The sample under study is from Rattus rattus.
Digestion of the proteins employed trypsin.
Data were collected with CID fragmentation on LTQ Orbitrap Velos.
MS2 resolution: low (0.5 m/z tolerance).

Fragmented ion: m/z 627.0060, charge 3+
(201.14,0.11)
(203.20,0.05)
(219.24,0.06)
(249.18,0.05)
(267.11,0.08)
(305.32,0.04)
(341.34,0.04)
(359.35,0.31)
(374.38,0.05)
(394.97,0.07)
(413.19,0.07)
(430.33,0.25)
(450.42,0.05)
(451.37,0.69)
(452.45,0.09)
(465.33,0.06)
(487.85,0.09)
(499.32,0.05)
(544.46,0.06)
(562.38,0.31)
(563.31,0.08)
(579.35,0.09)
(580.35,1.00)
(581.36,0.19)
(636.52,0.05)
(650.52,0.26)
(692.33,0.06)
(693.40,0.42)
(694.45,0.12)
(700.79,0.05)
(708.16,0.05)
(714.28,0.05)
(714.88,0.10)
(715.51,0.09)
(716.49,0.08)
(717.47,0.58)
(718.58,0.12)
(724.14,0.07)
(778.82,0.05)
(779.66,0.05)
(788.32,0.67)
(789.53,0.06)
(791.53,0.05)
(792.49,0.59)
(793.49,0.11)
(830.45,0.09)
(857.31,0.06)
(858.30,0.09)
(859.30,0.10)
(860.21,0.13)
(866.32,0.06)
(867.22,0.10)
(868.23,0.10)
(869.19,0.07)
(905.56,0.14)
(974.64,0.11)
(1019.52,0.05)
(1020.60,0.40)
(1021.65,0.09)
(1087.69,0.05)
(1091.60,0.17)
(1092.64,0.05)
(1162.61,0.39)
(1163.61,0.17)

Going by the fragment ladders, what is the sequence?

The precursor is at m/z 627.0060, its charge is 3+, and its neutral mass is 1877.996 Da.

From the C-terminus, the y series, with water plus one proton (19.018) as its origin:
y1 451.37: +432.35 = K(+304.21)
y3 717.47: +266.10 = tentatively E + H, order unknown
y4 788.32: +70.85 = A
y? 974.64: +186.32 = tentatively W, or A + D, or E + G, or S + V, order unknown
y? 1087.69: +113.05 = L/I
From: last y ion; to: whole peptide (MH+); difference: 791.31 = a gap, not read here

Reading from the N-terminal end, the b series starts at a proton (1.007):
b1 465.33: +464.32 = C(+57.02) with the terminal +304.21
b3 693.40: +228.07 = tentatively D + L/I, or E + V, or M + P, or N + N, order unknown
b4 792.49: +99.09 = V
b5 905.56: +113.07 = L/I
b6 1020.60: +115.04 = D
b7 1091.60: +71.00 = A
b8 1162.61: +71.01 = A
The gap from the last b ion to the whole peptide (MH+, less water) is 698.38, which corresponds to a gap, not read here

Together the steps give (itraq8)-C(cam)[228.07 Da]VLDAA[266.10 Da]K(itraq8), with each open stretch written as its mass. L is written for L/I.

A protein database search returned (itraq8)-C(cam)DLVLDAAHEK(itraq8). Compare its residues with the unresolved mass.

DL accounts for the 228.07 gap (calc. 228.111).
HE accounts for the 266.10 gap (calc. 266.102).
Its calculated mass is 1878.013 Da, and the precursor gives 1877.996.

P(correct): 90%
Assignments: [(580.35, "b2 or y2"), (451.37, "y1"), (788.32, "y4"), (792.49, "b4"), (717.47, "y3"), (693.40, "b3"), (1020.60, "b6"), (1162.61, "b8"), (359.35, "y3^2"), (562.38, "y2-H2O or b2-H2O"), (650.52, "b9^2 or y9^2"), (430.33, "y5^2"), (1091.60, "b7"), (1163.61, "b8 M+1"), (905.56, "b5"), (694.45, "b3 M+1"), (718.58, "y3 M+1"), (974.64, "y6"), (793.49, "b4 M+1"), (714.88, "b10^2"), (487.85, "y6^2"), (1021.65, "b6 M+1"), (452.45, "y1 M+1"), (394.97, "y4^2"), (544.46, "y7^2"), (465.33, "b1"), (1087.69, "y7"), (708.16, "y10^2"), (1092.64, "b7 M+1")]